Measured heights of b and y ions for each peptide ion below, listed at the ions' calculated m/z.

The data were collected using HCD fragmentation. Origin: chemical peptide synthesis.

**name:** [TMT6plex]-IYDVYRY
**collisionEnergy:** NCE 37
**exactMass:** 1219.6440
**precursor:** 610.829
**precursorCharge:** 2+
#m/e intensity annotation
182.081 50 y1
338.182 50 y2
343.254 260 b1
501.246 50 y3
506.318 100 b2
520.292 90 b6++
600.314 539 y4
621.345 999 b3
715.341 80 y5
720.413 410 b4
878.404 190 y6
883.476 110 b5

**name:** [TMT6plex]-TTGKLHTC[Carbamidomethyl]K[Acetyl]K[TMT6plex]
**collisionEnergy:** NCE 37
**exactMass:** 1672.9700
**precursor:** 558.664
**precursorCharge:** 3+
#m/e intensity annotation
309.195 140 b4++
353.710 140 y3++
376.276 609 y1
404.233 150 y4++
434.266 360 b6++
472.763 160 y5++
484.790 170 b7++
529.305 120 y6++
546.381 639 y2
617.382 360 b4
706.412 749 y3
730.466 340 b5
807.460 999 y4
867.525 160 b6
944.518 130 y5

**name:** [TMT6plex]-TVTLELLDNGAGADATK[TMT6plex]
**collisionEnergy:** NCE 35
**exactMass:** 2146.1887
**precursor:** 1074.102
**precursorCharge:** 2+
#m/e intensity annotation
331.218 420 b1
376.276 450 y1
430.286 450 b2
477.323 250 y2
531.334 490 b3
548.361 999 y3
644.418 370 b4
663.387 200 y4
734.425 90 y5
773.461 899 b5
791.446 340 y6
862.483 120 y7
886.545 599 b6
919.505 280 y8
999.629 340 b7
1033.548 529 y9
1114.656 450 b8
1148.574 380 y10
1228.699 100 b9
1261.659 250 y11
1285.720 60 b10
1356.757 90 b11
1374.743 200 y12
1413.779 40 b12
1484.816 30 b13
1503.785 110 y13
1599.843 100 b14
1616.869 60 y14
1670.880 20 b15
1717.917 70 y15
1816.985 20 y16

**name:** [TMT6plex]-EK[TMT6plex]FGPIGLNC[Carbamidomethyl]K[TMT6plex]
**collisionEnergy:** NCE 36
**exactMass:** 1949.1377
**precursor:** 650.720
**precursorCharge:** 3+
#m/e intensity annotation
268.657 17 y2++
325.678 51 y3++
358.739 220 b2++
359.213 169 b1
376.276 305 y1
432.273 237 b3++
460.784 965 b4++
509.310 356 b5++
515.799 68 y7++
536.306 491 y2
544.310 17 y8++
565.852 610 b6++
594.363 830 b7++
650.905 457 b8++
707.927 254 b9++
716.471 135 b2
763.433 271 y4
787.942 51 b10++
796.473 203 y10++
820.455 999 y5
863.539 135 b3
920.561 237 b4
933.539 152 y6
1017.613 34 b5
1030.592 271 y7
1087.613 254 y8
1130.697 119 b6
1187.719 135 b7
1234.682 135 y9
1300.803 85 b8
1414.846 68 b9

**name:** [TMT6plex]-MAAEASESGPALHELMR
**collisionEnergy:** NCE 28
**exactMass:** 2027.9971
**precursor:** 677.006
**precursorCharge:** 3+
#m/e intensity annotation
175.119 140 y1
306.159 110 y2
343.176 250 y5++
361.211 70 b1
399.718 150 y6++
419.243 160 y3
432.248 70 b2
483.763 859 y8++
503.285 210 b3
512.274 649 y9++
548.286 390 y4
555.790 549 y10++
620.311 130 y11++
632.328 649 b4
663.827 150 y12++
685.345 999 y5
699.346 90 y13++
703.365 699 b5
741.366 200 b13++
790.397 410 b6
798.429 360 y6
805.888 160 b14++
862.430 180 b15++
869.466 170 y7
919.439 390 b7
927.950 100 b16++
966.519 639 y8
1006.471 240 b8
1023.540 460 y9
1063.493 410 b9
1110.572 420 y10
1231.583 110 b11
1239.615 70 y11
1344.667 70 b12

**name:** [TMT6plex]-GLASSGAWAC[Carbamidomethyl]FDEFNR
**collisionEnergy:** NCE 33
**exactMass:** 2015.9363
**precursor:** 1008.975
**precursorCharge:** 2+
#m/e intensity annotation
175.119 320 y1
287.192 370 b1
289.162 40 y2
400.276 539 b2
436.230 290 y3
471.313 440 b3
558.345 350 b4
565.273 999 y4
645.377 190 b5
680.300 80 y5
702.398 230 b6
773.435 529 b7
827.368 90 y6
959.515 350 b8
987.399 70 y7
1030.552 270 b9
1058.436 160 y8
1190.583 100 b10
1244.515 90 y9
1372.574 90 y11
1452.678 180 b12
1459.606 60 y12
1546.638 80 y13
1617.675 80 y14

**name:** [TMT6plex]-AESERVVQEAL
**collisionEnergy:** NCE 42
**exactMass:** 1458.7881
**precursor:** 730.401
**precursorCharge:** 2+
#m/e intensity annotation
132.102 400 y1
203.139 300 y2
301.207 539 b1
332.182 40 y3
401.716 999 b5++
430.250 819 b2
451.251 180 b6++
500.785 200 b7++
517.282 460 b3
564.814 400 b8++
629.335 659 b9++
646.325 639 b4
664.854 240 b10++
802.426 80 b5
814.478 380 y7
901.494 40 b6
943.521 100 y8
1000.562 100 b7
1030.553 400 y9
1128.621 60 b8
1159.595 180 y10

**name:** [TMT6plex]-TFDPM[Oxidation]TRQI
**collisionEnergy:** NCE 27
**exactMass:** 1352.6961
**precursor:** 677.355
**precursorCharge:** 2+
#m/e intensity annotation
260.160 10 y2
331.218 30 b1
478.286 10 b2
547.779 60 b7++
593.313 999 b3
611.808 40 b8++
761.397 639 y6
1023.493 10 y8

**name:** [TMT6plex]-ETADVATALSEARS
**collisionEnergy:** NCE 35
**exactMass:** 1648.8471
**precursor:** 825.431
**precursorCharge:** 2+
#m/e intensity annotation
262.151 40 y2
333.188 569 y3
359.213 490 b1
460.260 210 b2
462.231 30 y4
531.298 120 b3
549.263 60 y5
646.325 999 b4
662.347 80 y6
733.384 100 y7
745.393 320 b5
772.910 270 b13++
834.432 160 y8
905.469 230 y9
917.478 260 b7
988.515 210 b8
1004.537 669 y10
1101.599 110 b9
1119.564 140 y11
1188.631 30 b10
1190.601 160 y12
1291.649 250 y13
1317.674 40 b11
1388.711 40 b12

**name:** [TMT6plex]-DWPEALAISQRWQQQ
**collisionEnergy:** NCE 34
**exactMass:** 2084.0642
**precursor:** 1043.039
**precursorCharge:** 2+
#m/e intensity annotation
147.076 30 y1
275.135 30 y2
345.197 999 b1
531.276 310 b2
589.273 10 y4
628.329 20 b3
729.378 30 y12++
745.374 20 y5
748.907 40 b11++
757.372 90 b4
828.409 90 b5
873.433 10 y6
905.976 20 b13++
941.493 70 b6
960.465 60 y7
970.005 40 b14++
1012.530 80 b7
1073.549 40 y8
1125.614 40 b8
1144.586 60 y9
1212.646 10 b9
1257.670 30 y10
1328.707 40 y11
1457.750 20 y12
1554.802 140 y13
1740.882 60 y14

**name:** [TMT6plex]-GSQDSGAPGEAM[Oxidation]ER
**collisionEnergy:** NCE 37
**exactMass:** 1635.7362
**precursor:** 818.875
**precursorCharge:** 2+
#m/e intensity annotation
175.119 400 y1
287.192 120 b1
304.162 120 y2
374.224 120 b2
502.282 120 b3
522.234 80 y4
617.309 999 b4
704.341 120 b5
761.363 320 b6
805.351 120 y7
832.400 999 b7
986.474 80 b9
1020.441 120 y10
1115.517 320 b10
1186.554 120 b11
1462.632 40 b13

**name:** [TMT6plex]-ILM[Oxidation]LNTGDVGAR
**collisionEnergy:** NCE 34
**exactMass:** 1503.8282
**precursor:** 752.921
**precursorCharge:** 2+
#m/e intensity annotation
175.119 240 y1
246.156 20 y2
303.178 50 y3
343.254 490 b1
402.246 999 y4
456.338 230 b2
517.273 10 y5
574.294 50 y6
603.374 50 b3
675.342 30 y7
716.458 20 b4
789.385 50 y8
830.501 20 b5
902.469 70 y9
931.548 10 b6
1103.597 50 b8

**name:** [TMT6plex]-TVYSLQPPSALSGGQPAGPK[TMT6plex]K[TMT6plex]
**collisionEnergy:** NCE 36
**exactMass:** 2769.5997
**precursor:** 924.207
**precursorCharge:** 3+
#m/e intensity annotation
331.218 110 b1
376.276 80 y1
415.797 40 y3++
430.286 160 b2
444.308 100 y4++
479.826 20 y5++
528.352 450 y6++
592.382 20 y7++
593.350 160 b3
620.893 30 y8++
649.403 70 y9++
680.382 290 b4
692.919 80 y10++
733.534 10 y2
749.461 40 y11++
784.980 30 y12++
793.466 300 b5
828.496 30 y13++
830.586 90 y3
877.022 100 y14++
887.608 200 y4
921.524 999 b6
925.549 639 y15++
958.645 70 y5
989.578 10 y16++
1018.577 20 b7
1055.698 559 y6
1089.636 10 y18++
1171.168 10 y19++
1183.756 20 y7
1202.662 10 b9
1240.778 40 y8
1273.699 30 b10
1297.799 80 y9
1384.831 110 y10
1386.783 20 b11
1497.915 30 y11
1568.952 10 y12
1655.984 20 y13
1715.917 10 b15
1753.037 30 y14
1850.090 30 y15